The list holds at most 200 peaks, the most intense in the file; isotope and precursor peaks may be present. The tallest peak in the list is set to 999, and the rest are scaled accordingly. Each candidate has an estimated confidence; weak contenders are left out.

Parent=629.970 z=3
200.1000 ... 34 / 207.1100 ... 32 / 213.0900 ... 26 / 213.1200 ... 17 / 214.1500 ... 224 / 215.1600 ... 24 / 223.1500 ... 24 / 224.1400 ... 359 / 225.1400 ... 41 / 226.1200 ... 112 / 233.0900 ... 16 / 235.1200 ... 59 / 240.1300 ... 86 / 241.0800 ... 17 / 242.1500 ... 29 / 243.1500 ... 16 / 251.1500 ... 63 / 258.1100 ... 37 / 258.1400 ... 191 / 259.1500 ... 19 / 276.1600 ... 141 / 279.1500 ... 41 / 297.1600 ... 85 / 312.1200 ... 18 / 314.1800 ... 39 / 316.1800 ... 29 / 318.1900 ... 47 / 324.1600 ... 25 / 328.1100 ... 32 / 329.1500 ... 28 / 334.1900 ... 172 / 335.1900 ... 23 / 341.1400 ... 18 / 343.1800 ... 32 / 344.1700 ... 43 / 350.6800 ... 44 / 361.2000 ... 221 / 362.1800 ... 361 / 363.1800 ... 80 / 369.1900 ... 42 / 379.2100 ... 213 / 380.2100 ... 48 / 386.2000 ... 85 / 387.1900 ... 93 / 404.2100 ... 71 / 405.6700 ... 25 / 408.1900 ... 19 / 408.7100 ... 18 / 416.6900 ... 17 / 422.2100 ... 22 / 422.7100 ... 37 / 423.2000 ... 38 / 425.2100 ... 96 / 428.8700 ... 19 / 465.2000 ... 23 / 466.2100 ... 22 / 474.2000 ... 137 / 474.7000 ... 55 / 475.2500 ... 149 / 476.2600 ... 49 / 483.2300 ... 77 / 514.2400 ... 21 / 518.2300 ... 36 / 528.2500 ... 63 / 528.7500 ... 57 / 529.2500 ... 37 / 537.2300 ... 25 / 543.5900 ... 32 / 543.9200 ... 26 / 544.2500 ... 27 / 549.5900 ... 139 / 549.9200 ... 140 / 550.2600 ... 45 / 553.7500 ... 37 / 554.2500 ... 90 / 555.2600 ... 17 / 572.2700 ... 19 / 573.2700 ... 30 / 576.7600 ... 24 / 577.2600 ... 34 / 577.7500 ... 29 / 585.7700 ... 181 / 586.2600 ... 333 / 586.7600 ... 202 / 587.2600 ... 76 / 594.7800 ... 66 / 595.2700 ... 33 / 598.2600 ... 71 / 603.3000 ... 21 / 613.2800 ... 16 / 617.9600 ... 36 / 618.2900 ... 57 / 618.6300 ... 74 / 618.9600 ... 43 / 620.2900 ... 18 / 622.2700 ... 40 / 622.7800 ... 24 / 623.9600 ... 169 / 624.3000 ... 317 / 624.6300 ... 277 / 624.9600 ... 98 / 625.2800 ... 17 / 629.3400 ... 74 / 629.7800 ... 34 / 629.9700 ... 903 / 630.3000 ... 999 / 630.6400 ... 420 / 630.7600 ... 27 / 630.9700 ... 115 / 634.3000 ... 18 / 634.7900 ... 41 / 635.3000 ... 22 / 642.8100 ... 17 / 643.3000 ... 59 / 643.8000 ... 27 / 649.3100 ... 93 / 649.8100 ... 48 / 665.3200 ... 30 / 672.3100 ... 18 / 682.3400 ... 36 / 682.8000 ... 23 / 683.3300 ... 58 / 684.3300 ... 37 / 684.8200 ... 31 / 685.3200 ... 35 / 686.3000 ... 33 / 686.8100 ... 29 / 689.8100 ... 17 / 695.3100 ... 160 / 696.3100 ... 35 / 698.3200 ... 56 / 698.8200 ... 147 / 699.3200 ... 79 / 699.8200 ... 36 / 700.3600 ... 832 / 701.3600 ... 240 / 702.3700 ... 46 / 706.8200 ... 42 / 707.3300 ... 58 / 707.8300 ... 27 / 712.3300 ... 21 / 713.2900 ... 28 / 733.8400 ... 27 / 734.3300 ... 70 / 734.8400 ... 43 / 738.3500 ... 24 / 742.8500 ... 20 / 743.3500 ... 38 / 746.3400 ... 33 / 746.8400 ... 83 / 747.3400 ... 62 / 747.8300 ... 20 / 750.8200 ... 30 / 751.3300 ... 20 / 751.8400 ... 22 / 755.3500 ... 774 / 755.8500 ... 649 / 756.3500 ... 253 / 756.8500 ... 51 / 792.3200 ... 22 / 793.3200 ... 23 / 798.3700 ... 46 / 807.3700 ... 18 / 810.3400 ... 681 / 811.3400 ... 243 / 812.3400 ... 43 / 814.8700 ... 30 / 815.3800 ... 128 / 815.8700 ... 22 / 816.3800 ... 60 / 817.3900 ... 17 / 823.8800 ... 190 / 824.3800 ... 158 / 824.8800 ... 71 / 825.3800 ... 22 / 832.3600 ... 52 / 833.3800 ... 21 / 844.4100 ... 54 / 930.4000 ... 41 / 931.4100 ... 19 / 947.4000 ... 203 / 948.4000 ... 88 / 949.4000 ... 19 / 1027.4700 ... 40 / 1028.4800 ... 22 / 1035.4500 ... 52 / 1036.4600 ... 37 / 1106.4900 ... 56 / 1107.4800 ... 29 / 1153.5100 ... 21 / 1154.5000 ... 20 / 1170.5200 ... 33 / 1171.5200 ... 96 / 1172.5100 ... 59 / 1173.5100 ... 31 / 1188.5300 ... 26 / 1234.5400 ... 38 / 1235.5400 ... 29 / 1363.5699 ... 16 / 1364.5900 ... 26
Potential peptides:
* QLHPDRNPDDPQAQEK [99%]
Modified residues: none; Elemental formula: C78H122N26O29; Monoisotopic mass: 1886.8871 Da; Backbone bonds with an ion: 12 of 15; Species: Rattus norvegicus; Observed mass: 1886.888 Da
Fragment assignments:
y_2 276.1600
y_3 404.2100
y_4 475.2500
y_5 603.3000
y_6 700.3600
y_6(2+) 350.6800
y_7 815.3800
y_8 930.4000
y_9 1027.4700
y_9(2+) 514.2400
y_11(2+) 649.3100
y_12(2+) 706.8200
y_13(2+) 755.3500
y_14(2+) 823.8800
y_14(3+) 549.5900
b_2 242.1500
b_3 379.2100
b_4 476.2600
b_10 1188.5300
b_10(2+) 594.7800
b_11(2+) 643.3000
b_12(2+) 707.3300
b_13(2+) 742.8500
y_2-18 258.1400
y_3-18 386.2000
y_3-17 387.1900
y_6-18 682.3400
y_6-17 683.3300
y_7-17 798.3700
y_13-18(2+) 746.3400
y_13-17(2+) 746.8400
y_14-18(2+) 814.8700
b_2-18 224.1400
b_3-18 361.2000
b_3-17 362.1800
b_5-18 573.2700
b_7-17 844.4100
b_7-18(2+) 422.2100
b_7-17(2+) 422.7100
b_9-18(2+) 528.2500
b_10-18 1170.5200
b_10-17 1171.5200
b_10-18(2+) 585.7700
b_10-17(2+) 586.2600
b_11-18(2+) 634.3000
b_11-17(2+) 634.7900
b_12-18(2+) 698.3200
b_12-17(2+) 698.8200
b_13-18(2+) 733.8400
b_13-17(2+) 734.3300
p-18(3+) 623.9600
p-17(3+) 624.3000
p(3+) 629.9700
internal PQ 226.1200
internal HP 235.1200
internal LH 251.1500
internal QE 258.1100
internal PDR 369.1900
internal PDRN 483.2300
internal PDRNPD 695.3100
b_3-17 iso1 363.1800
b_3 iso1 380.2100
b_9-18(2+) iso1 528.7500
b_9-18(2+) iso2 529.2500
y_14(3+) iso1 549.9200
b_10-17(2+) iso1 586.7600
b_10-17(2+) iso2 587.2600
p-17(3+) iso1 624.6300
p-17(3+) iso2 624.9600
p(3+) iso1 630.3000
p(3+) iso2 630.6400
p(3+) iso3 630.9700
b_11(2+) iso1 643.8000
y_11(2+) iso1 649.8100
y_6-17 iso1 684.3300
internal PDRNPD iso1 696.3100
b_12-17(2+) iso1 699.3200
b_12-17(2+) iso2 699.8200
y_6 iso1 701.3600
b_12(2+) iso1 707.8300
y_13-17(2+) iso1 747.3400
y_13(2+) iso1 755.8500
y_13(2+) iso2 756.3500
y_13(2+) iso3 756.8500
y_7 iso1 816.3800
y_7 iso2 817.3900
y_14(2+) iso1 824.3800
y_14(2+) iso2 824.8800
y_14(2+) iso3 825.3800
y_8 iso1 931.4100
y_9 iso1 1028.4800

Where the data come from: The origin of the sample is Rattus norvegicus. Peptides were generated by digestion with trypsin. The experiment used Q Exactive HF-X as its mass spectrometer.